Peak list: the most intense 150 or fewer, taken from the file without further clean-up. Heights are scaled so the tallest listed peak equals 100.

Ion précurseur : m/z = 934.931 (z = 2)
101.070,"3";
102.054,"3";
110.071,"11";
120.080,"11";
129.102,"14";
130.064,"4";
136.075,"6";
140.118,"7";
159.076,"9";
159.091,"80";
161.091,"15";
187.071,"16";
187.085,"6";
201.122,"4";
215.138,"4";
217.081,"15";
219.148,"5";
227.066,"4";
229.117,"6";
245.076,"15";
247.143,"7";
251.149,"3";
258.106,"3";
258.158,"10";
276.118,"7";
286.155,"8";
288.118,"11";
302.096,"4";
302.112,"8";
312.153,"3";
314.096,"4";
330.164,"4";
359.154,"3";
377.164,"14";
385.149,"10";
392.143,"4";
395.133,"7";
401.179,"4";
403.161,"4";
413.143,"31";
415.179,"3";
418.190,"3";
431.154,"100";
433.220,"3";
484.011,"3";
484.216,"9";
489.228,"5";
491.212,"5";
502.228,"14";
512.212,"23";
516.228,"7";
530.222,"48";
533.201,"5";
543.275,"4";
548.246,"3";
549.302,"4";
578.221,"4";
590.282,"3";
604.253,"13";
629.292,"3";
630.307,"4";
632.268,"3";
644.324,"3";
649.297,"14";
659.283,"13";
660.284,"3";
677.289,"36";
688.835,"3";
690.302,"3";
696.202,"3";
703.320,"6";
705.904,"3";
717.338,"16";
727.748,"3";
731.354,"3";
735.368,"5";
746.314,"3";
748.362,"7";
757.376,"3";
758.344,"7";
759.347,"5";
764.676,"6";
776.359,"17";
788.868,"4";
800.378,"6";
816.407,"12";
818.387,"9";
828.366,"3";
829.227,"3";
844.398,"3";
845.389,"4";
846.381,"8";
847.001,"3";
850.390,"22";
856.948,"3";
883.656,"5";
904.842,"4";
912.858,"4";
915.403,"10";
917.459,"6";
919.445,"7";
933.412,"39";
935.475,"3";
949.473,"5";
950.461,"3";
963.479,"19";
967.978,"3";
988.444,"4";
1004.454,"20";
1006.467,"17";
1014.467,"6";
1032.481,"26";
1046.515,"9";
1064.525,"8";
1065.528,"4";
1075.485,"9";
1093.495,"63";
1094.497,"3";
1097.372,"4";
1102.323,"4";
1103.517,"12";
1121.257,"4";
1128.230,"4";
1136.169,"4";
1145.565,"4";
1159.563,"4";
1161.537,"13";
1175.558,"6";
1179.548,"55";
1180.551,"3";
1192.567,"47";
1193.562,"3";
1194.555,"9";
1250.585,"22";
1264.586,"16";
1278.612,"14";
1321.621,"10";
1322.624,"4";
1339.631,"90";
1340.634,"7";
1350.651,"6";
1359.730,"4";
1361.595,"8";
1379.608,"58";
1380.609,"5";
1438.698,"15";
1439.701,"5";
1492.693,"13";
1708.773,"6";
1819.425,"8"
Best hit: EDWVFVSSKDADLTDAA 0.99
PTMs: none | Molecular formula: C82H121N19O31 | Taxon: Bos taurus | Observed mass: 1867.847 Da | Residues the ladder does not order: E1-D2, S8-A11
Fragment ions: {"431.154": "b3", "1339.631": "y13", "159.091": "imm. W", "1093.495": "y11", "1379.608": "b12", "530.222": "b4", "1192.567": "y12", "677.289": "b5", "413.143": "b3-H2O", "512.212": "b4-H2O", "776.359": "b6", "1006.467": "y10", "1264.586": "b11", "187.071": "int. DA", "245.076": "b2", "1438.698": "y14", "161.091": "y2", "217.081": "a2", "649.297": "a5", "502.228": "a4", "377.164": "y4", "1492.693": "b13", "659.283": "b5-H2O", "120.080": "imm. F", "288.118": "int. TDA", "258.158": "int. WV-CO", "1321.621": "y13-H2O", "159.076": "int. DA-CO", "1075.485": "y11-H2O", "286.155": "int. WV", "1361.595": "b12-H2O", "302.112": "int. DW", "846.381": "b15-NH3++", "1340.634": "y13 iso1", "276.118": "y3", "758.344": "b6-H2O", "247.143": "int. VF", "748.362": "a6", "1708.773": "b15", "229.117": "int. DL", "1439.701": "y14 iso1", "759.347": "b6-H2O iso1", "219.148": "int. VF-CO", "1380.609": "b12 iso1", "330.164": "int. DLT", "845.389": "b7-H2O", "1322.624": "y13-H2O iso1", "403.161": "a3", "302.096": "int. DAD", "988.444": "y10-H2O", "215.138": "int. LT", "227.066": "b2-H2O", "401.179": "int. DWV", "201.122": "int. DL-CO", "788.868": "b14-NH3++", "660.284": "b5-H2O iso1", "102.054": "a1", "418.190": "int. SSKD", "359.154": "y4-H2O", "312.153": "int. DLT-H2O", "548.246": "int. DWVF", "258.106": "y3-H2O", "433.220": "int. WVF", "1094.497": "y11 iso1", "690.302": "b12++", "1193.562": "y12 iso1", "415.179": "int. DADL"}

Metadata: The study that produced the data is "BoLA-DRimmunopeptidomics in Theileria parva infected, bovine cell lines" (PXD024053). The sample is from Bos taurus. The workflow contained no protease digestion step.